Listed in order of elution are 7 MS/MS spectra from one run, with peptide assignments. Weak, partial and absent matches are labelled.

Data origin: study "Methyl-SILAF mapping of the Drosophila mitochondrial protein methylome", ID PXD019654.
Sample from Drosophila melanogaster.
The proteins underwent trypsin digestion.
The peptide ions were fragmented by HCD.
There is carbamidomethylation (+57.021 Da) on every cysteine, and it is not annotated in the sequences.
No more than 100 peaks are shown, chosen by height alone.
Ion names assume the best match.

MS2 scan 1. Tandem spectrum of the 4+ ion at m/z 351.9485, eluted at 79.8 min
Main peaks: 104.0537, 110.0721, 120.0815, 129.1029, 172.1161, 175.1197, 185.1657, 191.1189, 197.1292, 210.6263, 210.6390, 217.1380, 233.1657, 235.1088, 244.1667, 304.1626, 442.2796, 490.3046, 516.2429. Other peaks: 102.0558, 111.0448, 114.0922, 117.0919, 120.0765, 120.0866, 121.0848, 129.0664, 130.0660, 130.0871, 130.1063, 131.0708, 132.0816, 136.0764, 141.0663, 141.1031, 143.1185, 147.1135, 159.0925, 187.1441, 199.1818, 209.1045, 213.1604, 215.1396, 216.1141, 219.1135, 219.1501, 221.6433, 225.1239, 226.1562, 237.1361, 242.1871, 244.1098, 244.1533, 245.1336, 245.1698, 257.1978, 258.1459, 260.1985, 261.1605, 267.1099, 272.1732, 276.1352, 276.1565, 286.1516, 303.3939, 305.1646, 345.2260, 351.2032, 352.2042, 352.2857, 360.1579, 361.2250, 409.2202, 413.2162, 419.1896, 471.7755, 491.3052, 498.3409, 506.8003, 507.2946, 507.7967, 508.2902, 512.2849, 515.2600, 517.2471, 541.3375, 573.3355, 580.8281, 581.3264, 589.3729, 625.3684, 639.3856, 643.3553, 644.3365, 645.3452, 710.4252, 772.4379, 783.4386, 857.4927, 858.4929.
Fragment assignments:
175.1197 → y1 +R
304.1626 → y2 +E
419.1896 → y3 +N(+0.98)
516.2429 → y4 +P
644.3365 → y5 +K
772.4379 → y6 +K
258.1459 → y6+++
471.7755 → y8++ +GL
507.2946 → y9++ +A
580.8281 → y10++ +F
245.1336 → b2 +MI
286.1516 → y2-H2O
217.1380 → a2
276.1352 → internal FAG
102.0558 → imm. E
104.0537 → imm. M
120.0815 → imm. F
121.0848 → imm. F isotope
305.1646 → y2 isotope
507.7967 → y9++ isotope
517.2471 → y4 isotope
581.3264 → y10++ isotope
645.3452 → y5 isotope
Likeliest peptide: MIFAGLKKPN(+0.98)ER, probability 0.99

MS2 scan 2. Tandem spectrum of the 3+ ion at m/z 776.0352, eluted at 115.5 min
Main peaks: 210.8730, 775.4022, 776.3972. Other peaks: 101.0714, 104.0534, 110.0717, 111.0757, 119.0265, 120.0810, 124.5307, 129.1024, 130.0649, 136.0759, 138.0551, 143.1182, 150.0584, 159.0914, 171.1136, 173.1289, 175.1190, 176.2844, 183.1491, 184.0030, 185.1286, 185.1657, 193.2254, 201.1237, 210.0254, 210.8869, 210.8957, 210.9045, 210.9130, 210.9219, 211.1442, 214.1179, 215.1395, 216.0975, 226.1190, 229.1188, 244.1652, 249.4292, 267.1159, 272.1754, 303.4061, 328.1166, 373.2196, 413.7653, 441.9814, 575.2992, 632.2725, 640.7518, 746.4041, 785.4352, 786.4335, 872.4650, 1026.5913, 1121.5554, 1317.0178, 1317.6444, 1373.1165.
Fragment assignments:
175.1190 → y1 +R
373.2196 → y3 +PT
575.2992 → y5 +MA
785.4352 → y7 +PL
872.4650 → y8 +S
632.2725 → b6
214.1179 → y4-NH3++
101.0714 → imm. Q
104.0534 → imm. M
786.4335 → y7 isotope
Likeliest peptide: AM(+15.99)DQGLVGMSMTNTSPLMAPTR as its M+1 isotope, probability 0.80; or AMDQGLVGMSM(+15.99)TNTSPLMAPTR as its M+1 isotope, probability 0.05
Positional isomers that this scan does not fully resolve.

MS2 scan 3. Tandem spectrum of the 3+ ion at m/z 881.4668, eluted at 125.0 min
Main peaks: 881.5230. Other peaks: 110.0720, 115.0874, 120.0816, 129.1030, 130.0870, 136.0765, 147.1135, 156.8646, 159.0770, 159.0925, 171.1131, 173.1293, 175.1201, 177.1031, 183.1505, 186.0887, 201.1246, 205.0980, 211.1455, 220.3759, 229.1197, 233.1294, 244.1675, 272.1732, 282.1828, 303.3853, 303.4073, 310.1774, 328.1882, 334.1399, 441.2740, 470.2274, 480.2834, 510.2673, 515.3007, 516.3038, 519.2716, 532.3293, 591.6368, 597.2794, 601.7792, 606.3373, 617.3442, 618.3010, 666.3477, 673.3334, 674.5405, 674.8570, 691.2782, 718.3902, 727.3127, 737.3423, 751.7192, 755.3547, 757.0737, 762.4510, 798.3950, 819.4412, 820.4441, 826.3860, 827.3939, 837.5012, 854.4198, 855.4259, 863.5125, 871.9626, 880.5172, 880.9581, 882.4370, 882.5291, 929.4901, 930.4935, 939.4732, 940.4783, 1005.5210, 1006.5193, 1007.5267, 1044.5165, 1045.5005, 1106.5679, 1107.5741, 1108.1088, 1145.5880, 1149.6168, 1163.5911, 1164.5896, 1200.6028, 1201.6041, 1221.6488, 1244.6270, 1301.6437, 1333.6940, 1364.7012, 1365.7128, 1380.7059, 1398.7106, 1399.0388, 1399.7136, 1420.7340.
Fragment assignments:
147.1135 → y1 +K
310.1774 → y2 +Y
480.2834 → y4 +AV
617.3442 → y5 +H
718.3902 → y6 +T
819.4412 → y7 +T
1005.5210 → y8 +W
1106.5679 → y9 +T
1163.5911 → y10 +G
1333.6940 → y12 +GL
1420.7340 → y13 +S
205.0980 → b2 +GF
334.1399 → b3 +E
727.3127 → b7
826.3860 → b8 +V
939.4732 → b9 +I
1149.6168 → b11 +PL
1364.7012 → b14 +ASG
129.1030 → y1-H2O
130.0870 → y1-NH3
1145.5880 → y10-H2O
177.1031 → a2
798.3950 → a8
159.0770 → internal AS
171.1131 → internal GL
183.1505 → internal IP-CO
186.0887 → internal GQ
211.1455 → internal IP
282.1828 → internal PLA
110.0720 → imm. H
120.0816 → imm. F
136.0765 → imm. Y
159.0925 → imm. W
820.4441 → y7 isotope
827.3939 → b8 isotope
940.4783 → b9 isotope
1006.5193 → y8 isotope
1007.5267 → y8 2nd isotope
1107.5741 → y9 isotope
1164.5896 → y10 isotope
1365.7128 → b14 isotope
Likeliest peptide: GFEAGQHVIPLASGLGTWTTHAVYK as its M+2 isotope, probability 0.99

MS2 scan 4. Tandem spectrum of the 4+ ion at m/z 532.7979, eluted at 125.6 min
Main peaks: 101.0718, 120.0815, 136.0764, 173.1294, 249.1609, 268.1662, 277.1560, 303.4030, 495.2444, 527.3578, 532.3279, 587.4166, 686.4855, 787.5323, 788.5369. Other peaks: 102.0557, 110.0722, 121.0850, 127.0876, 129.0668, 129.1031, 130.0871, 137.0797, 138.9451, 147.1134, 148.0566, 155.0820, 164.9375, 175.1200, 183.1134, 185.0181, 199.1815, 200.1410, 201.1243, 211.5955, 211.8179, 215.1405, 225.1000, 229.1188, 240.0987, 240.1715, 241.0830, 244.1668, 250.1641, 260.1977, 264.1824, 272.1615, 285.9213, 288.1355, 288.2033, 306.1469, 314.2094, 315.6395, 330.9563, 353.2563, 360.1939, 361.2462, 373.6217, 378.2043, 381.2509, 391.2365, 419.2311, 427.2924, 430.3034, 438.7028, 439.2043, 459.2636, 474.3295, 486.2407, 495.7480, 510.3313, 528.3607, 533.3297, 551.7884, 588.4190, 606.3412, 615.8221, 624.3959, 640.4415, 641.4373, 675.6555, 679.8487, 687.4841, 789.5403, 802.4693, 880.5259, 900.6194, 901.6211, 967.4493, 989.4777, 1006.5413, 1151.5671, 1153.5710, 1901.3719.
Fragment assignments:
147.1134 → y1 +K
260.1977 → y2 +L
430.3034 → y4 +GI
527.3578 → y5 +P
264.1824 → y5++
640.4415 → y6 +I
225.1000 → b2 +HS
438.7028 → b8++
989.4777 → b9 +L
495.2444 → b9++
551.7884 → b10++ +L
615.8221 → b11++ +Q
679.8487 → b12++ +Q
129.1031 → y1-H2O
130.0871 → y1-NH3
510.3313 → y5-NH3
880.5259 → y8-NH3
486.2407 → b9-H2O++
101.0718 → imm. Q
102.0557 → imm. E
110.0722 → imm. H
439.2043 → b8++ isotope
495.7480 → b9++ isotope
528.3607 → y5 isotope
Likeliest peptide: HSGQSLHELLQQEIPGILK as its M+1 isotope, probability 0.99

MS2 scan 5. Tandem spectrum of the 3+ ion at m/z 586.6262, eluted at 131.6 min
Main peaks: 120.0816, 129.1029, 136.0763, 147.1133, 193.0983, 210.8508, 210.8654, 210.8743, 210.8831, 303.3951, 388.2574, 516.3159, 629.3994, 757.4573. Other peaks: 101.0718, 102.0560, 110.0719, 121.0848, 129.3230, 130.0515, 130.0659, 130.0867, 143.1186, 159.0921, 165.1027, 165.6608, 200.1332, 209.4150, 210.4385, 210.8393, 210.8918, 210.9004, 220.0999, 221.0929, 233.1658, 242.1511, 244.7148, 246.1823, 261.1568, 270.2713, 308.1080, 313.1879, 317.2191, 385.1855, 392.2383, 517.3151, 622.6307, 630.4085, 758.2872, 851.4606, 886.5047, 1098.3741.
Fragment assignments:
147.1133 → y1 +K
246.1823 → y2 +V
317.2191 → y3 +A
388.2574 → y4 +A
516.3159 → y5 +Q
629.3994 → y6 +L
757.4573 → y7 +Q
886.5047 → y8 +E
221.0929 → b2 +GY
758.2872 → b6
129.1029 → y1-H2O
130.0867 → y1-NH3
193.0983 → a2
242.1511 → internal QL
308.1080 → internal FC
313.1879 → internal LQA
101.0718 → imm. Q
102.0560 → imm. E
120.0816 → imm. F
136.0763 → imm. Y
121.0848 → imm. F isotope
517.3151 → y5 isotope
630.4085 → y6 isotope
Likeliest peptide: GYFCTEIEQLQAAVK as its M+1 isotope, probability 0.99

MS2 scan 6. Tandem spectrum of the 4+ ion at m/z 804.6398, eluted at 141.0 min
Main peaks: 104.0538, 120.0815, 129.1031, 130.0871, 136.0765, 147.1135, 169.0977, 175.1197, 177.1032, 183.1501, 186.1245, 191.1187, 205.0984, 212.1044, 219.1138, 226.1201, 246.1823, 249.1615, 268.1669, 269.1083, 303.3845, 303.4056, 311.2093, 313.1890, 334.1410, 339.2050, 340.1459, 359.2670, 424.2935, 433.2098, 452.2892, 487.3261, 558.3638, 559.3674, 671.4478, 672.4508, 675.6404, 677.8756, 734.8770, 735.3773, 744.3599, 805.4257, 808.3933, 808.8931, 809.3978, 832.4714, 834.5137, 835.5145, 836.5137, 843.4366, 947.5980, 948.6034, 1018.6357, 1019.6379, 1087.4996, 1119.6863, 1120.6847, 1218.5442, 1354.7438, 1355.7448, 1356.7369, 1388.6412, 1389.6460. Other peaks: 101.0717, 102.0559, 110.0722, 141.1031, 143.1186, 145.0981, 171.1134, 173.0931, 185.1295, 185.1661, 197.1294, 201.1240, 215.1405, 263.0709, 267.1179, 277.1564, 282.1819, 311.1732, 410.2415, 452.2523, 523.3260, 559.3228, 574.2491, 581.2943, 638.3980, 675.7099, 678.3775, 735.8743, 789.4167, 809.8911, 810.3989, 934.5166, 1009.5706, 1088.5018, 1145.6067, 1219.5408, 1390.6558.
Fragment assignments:
147.1135 → y1 +K
452.2523 → y4 +FAS
581.2943 → y5 +E
744.3599 → y6 +Y
1087.4996 → y9 +DDI
1218.5442 → y10 +M
1388.6412 → y12 +GL
269.1083 → b2 +MH
340.1459 → b3 +A
574.2491 → b5 +AY
843.4366 → b7 +IR
734.8770 → b14++
808.3933 → b15++ +M(+15.99)
129.1031 → y1-H2O
130.0871 → y1-NH3
212.1044 → internal PGG
268.1669 → internal PLG
311.1732 → internal PGGV
102.0559 → imm. E
104.0538 → imm. M
110.0722 → imm. H
120.0815 → imm. F
136.0765 → imm. Y
735.3773 → b14++ isotope
735.8743 → b14++ 2nd isotope
808.8931 → b15++ isotope
809.3978 → b15++ 2nd isotope
1088.5018 → y9 isotope
1219.5408 → y10 isotope
1389.6460 → y12 isotope
1390.6558 → y12 2nd isotope
Likeliest peptide: MHAAYIRPGGVSLDM(+15.99)PLGLMDDIYEFASK as its M+2 isotope, probability 0.90

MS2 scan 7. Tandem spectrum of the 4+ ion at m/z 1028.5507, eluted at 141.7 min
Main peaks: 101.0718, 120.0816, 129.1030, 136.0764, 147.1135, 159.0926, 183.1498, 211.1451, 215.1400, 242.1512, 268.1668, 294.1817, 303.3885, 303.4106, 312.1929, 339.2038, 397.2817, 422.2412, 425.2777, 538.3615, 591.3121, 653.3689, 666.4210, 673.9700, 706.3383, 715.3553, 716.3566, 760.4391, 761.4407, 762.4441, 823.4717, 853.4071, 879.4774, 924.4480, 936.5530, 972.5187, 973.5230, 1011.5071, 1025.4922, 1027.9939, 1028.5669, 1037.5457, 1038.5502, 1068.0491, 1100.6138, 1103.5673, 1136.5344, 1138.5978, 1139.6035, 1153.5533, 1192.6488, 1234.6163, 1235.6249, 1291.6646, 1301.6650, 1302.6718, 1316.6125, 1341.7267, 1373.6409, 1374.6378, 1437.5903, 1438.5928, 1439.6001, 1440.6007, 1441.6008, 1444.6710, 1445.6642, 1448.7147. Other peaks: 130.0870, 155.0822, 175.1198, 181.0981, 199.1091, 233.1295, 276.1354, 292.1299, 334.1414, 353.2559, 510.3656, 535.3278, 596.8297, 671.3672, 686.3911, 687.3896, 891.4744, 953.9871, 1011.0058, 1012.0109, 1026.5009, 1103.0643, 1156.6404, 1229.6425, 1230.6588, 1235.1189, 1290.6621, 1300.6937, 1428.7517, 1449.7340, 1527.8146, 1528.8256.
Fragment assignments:
147.1135 → y1 +K
422.2412 → y3 +FQ
535.3278 → y4 +I
268.1668 → y4++
760.4391 → y6 +PQ
972.5187 → y8 +PD
1100.6138 → y9 +K
1300.6937 → y11 +AE
1428.7517 → y12 +Q
1527.8146 → y13 +V
953.9871 → y16++ +SYE
1011.0058 → y17++ +N
1103.0643 → y19++ +AI
1290.6621 → y22++ +LDF
211.1451 → b2 +LP
312.1929 → b3 +T
425.2777 → b4 +L
538.3615 → b5 +L
666.4210 → b6 +Q
129.1030 → y1-H2O
130.0870 → y1-NH3
294.1817 → b3-H2O
183.1498 → a2
397.2817 → a4
510.3656 → a5
334.1414 → internal DFA
339.2038 → internal PQI
101.0718 → imm. Q
120.0816 → imm. F
136.0764 → imm. Y
761.4407 → y6 isotope
762.4441 → y6 2nd isotope
973.5230 → y8 isotope
1011.5071 → y17++ isotope
1012.0109 → y17++ 2nd isotope
1103.5673 → y19++ isotope
1528.8256 → y13 isotope
Likeliest peptide: LPTLLQNTKLDQYLDFAINSYEVQAEKPDPQIFQK as its M+3 isotope, probability 0.65; or LPTLLQN(+0.98)TKLDQYLDFAINSYEVQAEKPDPQIFQK as its M+2 isotope, probability 0.25; or LPTLLQNTKLDQ(+0.98)YLDFAINSYEVQAEKPDPQIFQK as its M+2 isotope, probability 0.05
The extra dalton could be deamidation or an isotope peak.